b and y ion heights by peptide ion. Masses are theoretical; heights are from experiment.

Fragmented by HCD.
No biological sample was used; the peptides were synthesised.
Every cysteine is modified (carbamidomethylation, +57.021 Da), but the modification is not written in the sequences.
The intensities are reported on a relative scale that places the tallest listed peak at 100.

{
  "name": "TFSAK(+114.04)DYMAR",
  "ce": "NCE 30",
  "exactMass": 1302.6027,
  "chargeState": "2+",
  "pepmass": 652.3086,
  "mz": [175.1190, 246.1561, 249.1234, 336.1554, 377.1966, 449.2160, 484.7346, 528.2505, 540.2599, 601.7848, 649.3304, 655.2868, 764.3574, 897.4247, 968.4619, 1055.4939, 1202.5623],
  "intensity": [9, 8, 29, 8, 8, 18, 11, 28, 23, 10, 3, 43, 1, 32, 33, 100, 2],
  "annotation": ["y1+", "y2+", "b2+", "b3+", "y3+", "y6++", "y7++", "y8++", "y4+", "y9++", "b5+", "y5+", "b6+", "y6+", "y7+", "y8+", "y9+"]
}

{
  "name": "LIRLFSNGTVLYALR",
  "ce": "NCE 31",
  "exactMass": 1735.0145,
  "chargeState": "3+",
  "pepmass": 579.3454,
  "mz": [175.1190, 227.1754, 261.6554, 288.2030, 318.1974, 359.2401, 383.2765, 422.7556, 451.2664, 496.3606, 501.7902, 522.3035, 551.3244, 635.3875, 643.4290, 730.4610, 734.4559, 755.4304, 811.9725, 835.5036, 844.5040, 892.5251, 901.5254, 1002.5731, 1101.6415, 1214.7256],
  "intensity": [12, 6, 1, 6, 3, 23, 3, 3, 5, 4, 7, 90, 1, 100, 7, 8, 45, 7, 1, 7, 8, 7, 12, 17, 14, 2],
  "annotation": ["y1+", "b2+", "y4++", "y2+", "y5++", "y3+", "b3+", "b7++", "b8++", "b4+", "b9++", "y4+", "b10++", "y5+", "b5+", "b6+", "y6+", "y13++", "y14++", "y7+", "b7+", "y8+", "b8+", "b9+", "b10+", "b11+"]
}

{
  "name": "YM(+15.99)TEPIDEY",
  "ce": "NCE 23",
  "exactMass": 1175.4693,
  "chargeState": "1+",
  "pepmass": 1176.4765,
  "mz": [311.1060, 412.1537, 426.1507, 541.1963, 636.2875, 638.2490, 751.3331, 765.3301, 866.3600, 995.4026],
  "intensity": [4, 2, 2, 16, 100, 1, 17, 5, 14, 16],
  "annotation": ["b2+", "b3+", "y3+", "b4+", "y5+", "b5+", "b6+", "y6+", "b7+", "b8+"]
}

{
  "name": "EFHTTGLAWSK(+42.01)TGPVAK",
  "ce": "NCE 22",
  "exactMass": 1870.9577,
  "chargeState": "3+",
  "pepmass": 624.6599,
  "mz": [147.1128, 218.1499, 371.7265, 414.2711, 415.2425, 429.2112, 471.2926, 508.2822, 522.2509, 543.8007, 565.7669, 572.3402, 650.8196, 701.3435, 729.8542, 742.4457, 786.3781, 798.4307, 827.9149, 829.4778, 857.4152, 863.4334, 1015.5571, 1043.4945, 1130.5265],
  "intensity": [17, 31, 16, 23, 40, 5, 49, 69, 36, 6, 16, 83, 13, 19, 7, 49, 26, 6, 15, 90, 100, 14, 18, 29, 11],
  "annotation": ["y1+", "y2+", "y7++", "y4+", "y8++", "b8++", "y5+", "y9++", "b9++", "y10++", "b10++", "y6+", "b11++", "b12++", "b13++", "y7+", "b7+", "y15++", "b15++", "y8+", "b8+", "b16++", "y9+", "b9+", "b10+"]
}

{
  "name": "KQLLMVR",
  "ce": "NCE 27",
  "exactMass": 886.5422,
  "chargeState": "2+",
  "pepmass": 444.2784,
  "mz": [175.1190, 257.1608, 274.1874, 370.2449, 380.2309, 405.2278, 483.3289, 518.3119, 614.3694, 631.3960, 713.4379, 759.4545],
  "intensity": [11, 9, 5, 5, 2, 13, 2, 31, 3, 100, 2, 94],
  "annotation": ["y1+", "b2+", "y2+", "b3+", "y6++", "y3+", "b4+", "y4+", "b5+", "y5+", "b6+", "y6+"]
}

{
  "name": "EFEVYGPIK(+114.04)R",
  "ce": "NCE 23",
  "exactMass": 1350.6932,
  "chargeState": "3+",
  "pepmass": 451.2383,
  "mz": [175.1190, 277.1183, 314.2005, 342.7112, 406.1609, 417.2568, 424.2429, 473.7771, 505.2293, 530.3409, 538.2984, 611.8326, 627.3937, 684.4152, 725.3141, 847.4785],
  "intensity": [4, 3, 43, 61, 3, 12, 100, 26, 2, 7, 14, 2, 19, 31, 2, 9],
  "annotation": ["y1+", "b2+", "y4++", "y5++", "b3+", "y2+", "y6++", "y7++", "b4+", "y3+", "y8++", "y9++", "y4+", "y5+", "b6+", "y6+"]
}

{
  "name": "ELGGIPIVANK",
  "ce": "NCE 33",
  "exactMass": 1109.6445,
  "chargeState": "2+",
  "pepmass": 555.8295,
  "mz": [147.1128, 243.1339, 261.1557, 300.1554, 321.2027, 332.1928, 357.1768, 431.2613, 470.2609, 544.3453, 641.3981, 754.4822, 811.5036, 868.5251],
  "intensity": [3, 8, 9, 1, 13, 18, 9, 20, 2, 4, 100, 3, 3, 25],
  "annotation": ["y1+", "b2+", "y2+", "b3+", "y6++", "y3+", "b4+", "y4+", "b5+", "y5+", "y6+", "y7+", "y8+", "y9+"]
}